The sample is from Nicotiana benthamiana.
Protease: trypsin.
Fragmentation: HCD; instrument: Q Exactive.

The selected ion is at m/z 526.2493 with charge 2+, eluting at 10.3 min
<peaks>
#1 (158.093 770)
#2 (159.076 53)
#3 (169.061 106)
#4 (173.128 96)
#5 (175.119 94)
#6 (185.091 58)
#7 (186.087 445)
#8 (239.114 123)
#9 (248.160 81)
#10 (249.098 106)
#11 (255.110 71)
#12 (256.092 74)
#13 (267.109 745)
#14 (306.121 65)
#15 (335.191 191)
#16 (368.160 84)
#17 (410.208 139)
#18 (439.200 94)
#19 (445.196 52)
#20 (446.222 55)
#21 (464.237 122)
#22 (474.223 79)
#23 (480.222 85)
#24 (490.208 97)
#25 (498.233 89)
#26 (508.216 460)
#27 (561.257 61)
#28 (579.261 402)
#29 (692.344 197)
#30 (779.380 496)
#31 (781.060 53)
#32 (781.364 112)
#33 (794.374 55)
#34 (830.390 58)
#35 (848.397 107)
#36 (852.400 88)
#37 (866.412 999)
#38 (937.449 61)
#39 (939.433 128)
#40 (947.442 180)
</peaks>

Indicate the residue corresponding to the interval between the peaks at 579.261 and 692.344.
The separation is 113.083, consistent with leucine or isoleucine (L/I) at residue mass 113.084.

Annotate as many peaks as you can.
{"158.09": "a2", "159.08": "int(AS)", "169.06": "b2-NH3", "186.09": "b2", "248.16": "y2", "255.11": "b3-H2O", "256.09": "b3-NH3", "335.19": "y3", "445.20": "int(SIDE)", "446.22": "y4-H2O", "464.24": "y4", "561.26": "y5-H2O", "579.26": "y5", "692.34": "y6", "779.38": "y7", "848.40": "y8-H2O", "866.41": "y8", "937.45": "y9"}

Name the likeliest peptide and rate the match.
NASSIDESTK
How sure: near certain

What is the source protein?
Hydroxymethylglutaryl-CoA synthase (LOC104225983, A0A1U7WBZ4, Nicotiana sylvestris), residues 272 to 281 (other genes whose proteins hold it: 3).

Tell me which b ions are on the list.
b2.